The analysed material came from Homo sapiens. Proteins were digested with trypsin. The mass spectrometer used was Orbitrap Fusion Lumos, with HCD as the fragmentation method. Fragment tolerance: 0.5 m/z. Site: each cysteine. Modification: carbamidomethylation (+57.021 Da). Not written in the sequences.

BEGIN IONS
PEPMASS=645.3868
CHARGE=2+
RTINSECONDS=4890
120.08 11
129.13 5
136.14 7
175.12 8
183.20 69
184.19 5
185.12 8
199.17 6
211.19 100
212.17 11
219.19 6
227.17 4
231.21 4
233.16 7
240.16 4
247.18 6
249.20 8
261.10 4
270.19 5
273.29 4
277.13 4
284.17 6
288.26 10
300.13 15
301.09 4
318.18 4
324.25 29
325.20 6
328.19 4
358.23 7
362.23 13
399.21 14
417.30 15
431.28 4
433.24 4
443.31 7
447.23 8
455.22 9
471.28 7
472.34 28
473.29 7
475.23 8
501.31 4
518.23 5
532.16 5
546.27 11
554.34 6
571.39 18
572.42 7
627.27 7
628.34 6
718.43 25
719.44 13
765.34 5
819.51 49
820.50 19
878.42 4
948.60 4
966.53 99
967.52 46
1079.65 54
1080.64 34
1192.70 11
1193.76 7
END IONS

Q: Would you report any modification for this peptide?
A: None.

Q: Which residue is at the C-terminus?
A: Arginine, i.e. R.

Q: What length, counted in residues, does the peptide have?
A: Its length is 11 residues.

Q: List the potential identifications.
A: PLIFTFVPTVR (99%)

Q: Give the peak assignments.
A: 120.08 immonium F | 175.12 y1 | 183.20 a2 | 211.19 b2 | 324.25 b3 | 358.23 y3-NH3 | 443.31 a4 | 455.22 y4-NH3 | 471.28 b4 | 472.34 y4 | 473.29 y4 iso1 | 571.39 y5 | 718.43 y6 | 819.51 y7 | 820.50 y7 iso1 | 948.60 y8-H2O | 966.53 y8 | 967.52 y8 iso1 | 1079.65 y9 | 1080.64 y9 iso1 | 1192.70 y10 | 1193.76 y10 iso1

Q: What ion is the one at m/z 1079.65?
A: The peak at m/z 1079.65 comes from y9, that is, the last 9 residues (IFTFVPTVR), charge 1+.

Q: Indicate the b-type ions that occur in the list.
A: b2, b3 and b4.

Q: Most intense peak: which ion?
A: The signal at m/z 211.19 corresponds to b2, namely the first 2 residues (PL), charge 1+.